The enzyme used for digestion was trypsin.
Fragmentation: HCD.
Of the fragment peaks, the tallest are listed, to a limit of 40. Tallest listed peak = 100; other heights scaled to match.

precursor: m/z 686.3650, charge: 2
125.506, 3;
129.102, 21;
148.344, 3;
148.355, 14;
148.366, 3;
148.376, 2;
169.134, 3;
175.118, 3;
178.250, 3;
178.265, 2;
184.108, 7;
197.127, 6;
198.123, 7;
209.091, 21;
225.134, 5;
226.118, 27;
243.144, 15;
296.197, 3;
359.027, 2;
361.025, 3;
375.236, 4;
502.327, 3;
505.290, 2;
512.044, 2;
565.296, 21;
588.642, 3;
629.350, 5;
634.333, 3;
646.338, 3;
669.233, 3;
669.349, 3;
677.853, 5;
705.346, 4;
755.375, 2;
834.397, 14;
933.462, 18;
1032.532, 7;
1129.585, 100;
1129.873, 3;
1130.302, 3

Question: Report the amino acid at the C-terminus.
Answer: Residue: arginine (R).

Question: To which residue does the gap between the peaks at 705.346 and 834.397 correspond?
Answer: The step is 129.051; glutamate (E) has residue mass 129.043 and matches it.

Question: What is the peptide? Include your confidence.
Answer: {"NKPVVEQSDISR": 0.99}

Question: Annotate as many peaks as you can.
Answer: 169.134 -> internal PV-CO; 175.118 -> y1; 197.127 -> internal PV; 225.134 -> b2-H2O; 226.118 -> b2-NH3; 243.144 -> b2; 296.197 -> internal PVV; 375.236 -> y3; 565.296 -> y10++; 629.350 -> y11++; 677.853 -> parent-NH3++; 705.346 -> y6; 834.397 -> y7; 933.462 -> y8; 1032.532 -> y9; 1129.585 -> y10